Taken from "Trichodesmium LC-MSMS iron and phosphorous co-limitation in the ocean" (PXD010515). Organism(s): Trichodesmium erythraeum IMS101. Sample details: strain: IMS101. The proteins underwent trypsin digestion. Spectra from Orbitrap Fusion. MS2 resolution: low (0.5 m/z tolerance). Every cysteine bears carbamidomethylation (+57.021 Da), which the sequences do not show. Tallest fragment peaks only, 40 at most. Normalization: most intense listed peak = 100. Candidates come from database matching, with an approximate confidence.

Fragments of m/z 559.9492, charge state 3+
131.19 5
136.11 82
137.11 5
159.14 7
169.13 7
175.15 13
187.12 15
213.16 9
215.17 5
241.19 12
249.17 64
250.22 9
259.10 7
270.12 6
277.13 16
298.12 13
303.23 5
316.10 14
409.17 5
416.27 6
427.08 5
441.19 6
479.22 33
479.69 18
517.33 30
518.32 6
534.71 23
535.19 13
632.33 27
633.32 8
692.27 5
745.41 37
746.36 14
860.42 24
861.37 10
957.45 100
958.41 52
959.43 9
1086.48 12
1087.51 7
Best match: YLEGEEPDLDTLKR
Assignment confidence: 0.99
Modifications: none
Molecular formula: C73H116N18O27
Theoretical neutral mass: 1676.8257 Da
Explained intensity: 77%
Bond coverage: 10 of 13
From protein: Elongation factor G 2 (fusA2, Q10W80)
Neutral mass: 1676.826 Da
Peak identities:
- imm. Y, 136.11
- y1, 175.15
- a2, 249.17
- b2, 277.13
- y2, 303.23
- y3, 416.27
- y8 2+, 479.22
- y4, 517.33
- y4 iso1, 518.32
- y9-H2O 2+, 534.71
- y5, 632.33
- y5 iso1, 633.32
- y12-H2O 2+, 692.27
- y6, 745.41
- y6 iso1, 746.36
- y7, 860.42
- y7 iso1, 861.37
- y8, 957.45
- y8 iso1, 958.41
- y9, 1086.48
- y9 iso1, 1087.51